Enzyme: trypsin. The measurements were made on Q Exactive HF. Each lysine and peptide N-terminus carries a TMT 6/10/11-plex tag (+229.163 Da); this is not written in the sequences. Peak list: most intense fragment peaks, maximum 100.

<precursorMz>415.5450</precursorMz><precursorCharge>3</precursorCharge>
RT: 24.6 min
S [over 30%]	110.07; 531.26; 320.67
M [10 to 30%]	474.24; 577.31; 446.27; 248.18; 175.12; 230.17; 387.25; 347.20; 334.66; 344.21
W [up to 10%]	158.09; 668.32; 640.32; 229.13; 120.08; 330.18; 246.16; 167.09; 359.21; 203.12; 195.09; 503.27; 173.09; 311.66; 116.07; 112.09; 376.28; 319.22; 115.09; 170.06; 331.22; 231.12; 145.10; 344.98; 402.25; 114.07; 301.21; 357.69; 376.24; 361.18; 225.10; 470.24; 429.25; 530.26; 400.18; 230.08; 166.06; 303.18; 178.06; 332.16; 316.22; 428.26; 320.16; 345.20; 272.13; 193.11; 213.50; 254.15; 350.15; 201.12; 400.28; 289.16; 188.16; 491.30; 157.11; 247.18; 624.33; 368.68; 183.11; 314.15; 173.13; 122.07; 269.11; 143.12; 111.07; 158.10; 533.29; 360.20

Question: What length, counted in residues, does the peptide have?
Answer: A total of 9 residues.

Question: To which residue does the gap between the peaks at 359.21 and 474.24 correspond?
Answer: The peaks are 115.03 apart, matching aspartate (D) with residue mass 115.03.

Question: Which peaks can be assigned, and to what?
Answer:
- immonium H, 110.07
- immonium R-NH3, 112.09
- internal TA-CO, 145.10
- y1-H2O, 157.11
- y1-NH3, 158.09
- internal GH-CO, 167.09
- internal TA, 173.09
- internal VT-CO, 173.13
- y1, 175.12
- internal VT-H2O, 183.11
- internal GH, 195.09
- internal VT, 201.12
- internal MV-CO, 203.12
- y2-NH3, 229.13
- intact tag, 230.17
- internal MV, 231.12
- y2, 246.16
- internal HM, 269.11
- y5++, 289.16
- internal MVT-H2O, 314.15
- y3-NH3, 330.18
- a1, 331.22
- internal MVT, 332.16
- b4++, 334.66
- y3, 347.20
- y6++, 357.69
- b1, 359.21
- b5++, 400.18
- y4-H2O, 428.26
- y4-NH3, 429.25
- y4, 446.27
- b2, 474.24
- a3, 503.27
- b3, 531.26
- y5, 577.31
- a4, 640.32
- b4, 668.32

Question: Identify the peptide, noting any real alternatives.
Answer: EDGHMVTAR 0.99

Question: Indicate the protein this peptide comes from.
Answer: Mitochondrial amidoxime reducing component 2 (MTARC2, F7BNX8), residues 98 to 106.

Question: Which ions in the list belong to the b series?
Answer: b1, b2, b3, b4 and b5.